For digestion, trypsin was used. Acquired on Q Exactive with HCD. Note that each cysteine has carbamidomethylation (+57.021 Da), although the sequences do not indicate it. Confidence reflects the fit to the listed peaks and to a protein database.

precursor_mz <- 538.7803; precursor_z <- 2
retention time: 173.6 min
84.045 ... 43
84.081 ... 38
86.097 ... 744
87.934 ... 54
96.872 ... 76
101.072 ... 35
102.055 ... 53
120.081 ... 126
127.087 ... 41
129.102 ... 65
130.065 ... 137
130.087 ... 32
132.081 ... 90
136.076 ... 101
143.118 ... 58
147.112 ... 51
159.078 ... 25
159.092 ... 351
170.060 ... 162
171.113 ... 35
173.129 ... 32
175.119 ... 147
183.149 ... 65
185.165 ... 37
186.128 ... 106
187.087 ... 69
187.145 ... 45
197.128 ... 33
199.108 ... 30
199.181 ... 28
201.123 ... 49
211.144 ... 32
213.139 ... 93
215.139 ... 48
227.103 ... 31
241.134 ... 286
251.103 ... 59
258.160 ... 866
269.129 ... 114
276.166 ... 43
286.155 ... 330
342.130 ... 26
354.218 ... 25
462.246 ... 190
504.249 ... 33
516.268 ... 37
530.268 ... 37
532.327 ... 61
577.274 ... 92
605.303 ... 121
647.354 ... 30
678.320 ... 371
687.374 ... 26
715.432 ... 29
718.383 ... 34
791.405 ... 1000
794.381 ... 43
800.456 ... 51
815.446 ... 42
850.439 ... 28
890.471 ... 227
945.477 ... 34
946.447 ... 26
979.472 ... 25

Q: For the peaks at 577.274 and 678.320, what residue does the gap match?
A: Subtraction gives 101.046, which matches the residue mass of threonine (T) (101.048).

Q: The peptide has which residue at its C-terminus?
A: Arginine, R.

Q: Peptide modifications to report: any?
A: No, nothing to report.

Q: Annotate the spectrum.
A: 86.097 is Imm-L/I; 159.092 is Imm-W; 175.119 is y1+; 187.145 is int IT-CO; 197.128 is int IT-H2O; 215.139 is int IT; 258.160 is a2+; 276.166 is y2+; 286.155 is b2+; 462.246 is y3+; 530.268 is precursor-NH3++; 577.274 is y4+; 678.320 is y5+; 791.405 is y6+; 890.471 is y7+

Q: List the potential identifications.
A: WVITDWTR
Assignment confidence: 0.99
Alternative assignments: none in contention

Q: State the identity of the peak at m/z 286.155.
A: The signal at m/z 286.155 is annotated b2+: the first 2 residues (WV), charge 1+.